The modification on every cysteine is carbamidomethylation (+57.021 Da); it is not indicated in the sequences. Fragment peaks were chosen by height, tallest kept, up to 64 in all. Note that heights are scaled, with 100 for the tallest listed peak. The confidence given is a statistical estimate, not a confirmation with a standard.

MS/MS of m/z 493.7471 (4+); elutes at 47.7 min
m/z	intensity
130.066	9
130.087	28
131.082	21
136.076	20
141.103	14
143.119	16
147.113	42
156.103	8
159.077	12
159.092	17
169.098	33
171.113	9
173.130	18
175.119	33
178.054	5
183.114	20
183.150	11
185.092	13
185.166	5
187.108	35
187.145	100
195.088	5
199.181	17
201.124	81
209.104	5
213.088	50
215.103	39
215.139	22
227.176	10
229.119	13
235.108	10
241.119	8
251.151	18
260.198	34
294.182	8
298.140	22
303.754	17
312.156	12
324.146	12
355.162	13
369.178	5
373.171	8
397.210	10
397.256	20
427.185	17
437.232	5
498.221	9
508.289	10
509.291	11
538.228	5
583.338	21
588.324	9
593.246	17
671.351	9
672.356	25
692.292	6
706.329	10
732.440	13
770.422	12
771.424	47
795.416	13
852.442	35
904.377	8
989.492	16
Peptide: VDISAPDVDAHGPDWHLK (90%)
Modifications: none
Chemical formula: C88H130N24O28
Theoretical neutral mass: 1970.9486 Da
Share of listed intensity explained: 29%
Bond coverage: 8 of 17
Organism: Equus caballus
What each peak is:
y1-NH3	130.087
y1	147.113
immonium W	159.092
a2	187.108
b2	215.103
y2	260.198
int. PDV	312.156
b4-H2O	397.210
y3	397.256
int. PDVD	427.185
int. WHL	437.232
int. PDVDA	498.221
y4	583.338
y6	795.416
y7	852.442
y8	989.492

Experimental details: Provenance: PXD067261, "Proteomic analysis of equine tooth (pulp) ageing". The biological material was derived from Equus caballus. Label-free proteomics of horse cheek tooth dental pulp to characterise protein changes with ageing and dental disease. Teeth came from mature adult, old healthy and diseased (apical infection) horses, with old healthy teeth as age-matched controls for disease. Cleavage enzyme: trypsin. MS used: Q Exactive HF.